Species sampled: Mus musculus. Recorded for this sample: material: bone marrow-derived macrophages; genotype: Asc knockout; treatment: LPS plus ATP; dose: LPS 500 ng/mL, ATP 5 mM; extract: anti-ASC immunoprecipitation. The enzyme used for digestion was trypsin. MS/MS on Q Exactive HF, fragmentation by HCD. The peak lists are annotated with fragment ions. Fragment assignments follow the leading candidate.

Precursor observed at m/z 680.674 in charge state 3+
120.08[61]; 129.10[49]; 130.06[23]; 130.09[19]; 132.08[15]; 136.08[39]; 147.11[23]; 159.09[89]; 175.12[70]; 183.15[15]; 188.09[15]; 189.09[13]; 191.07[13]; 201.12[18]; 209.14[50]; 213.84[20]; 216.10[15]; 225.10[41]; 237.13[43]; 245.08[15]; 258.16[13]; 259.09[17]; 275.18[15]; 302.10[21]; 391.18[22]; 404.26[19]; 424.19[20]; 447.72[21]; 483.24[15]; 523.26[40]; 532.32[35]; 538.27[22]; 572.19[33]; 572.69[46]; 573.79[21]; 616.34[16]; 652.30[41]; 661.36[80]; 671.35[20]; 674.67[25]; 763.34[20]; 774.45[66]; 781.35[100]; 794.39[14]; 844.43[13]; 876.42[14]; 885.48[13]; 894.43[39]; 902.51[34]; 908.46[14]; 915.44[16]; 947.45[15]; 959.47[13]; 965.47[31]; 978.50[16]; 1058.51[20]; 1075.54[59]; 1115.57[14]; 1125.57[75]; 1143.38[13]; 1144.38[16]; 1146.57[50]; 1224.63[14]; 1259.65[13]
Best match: none found
Observed mass: 2039.000 Da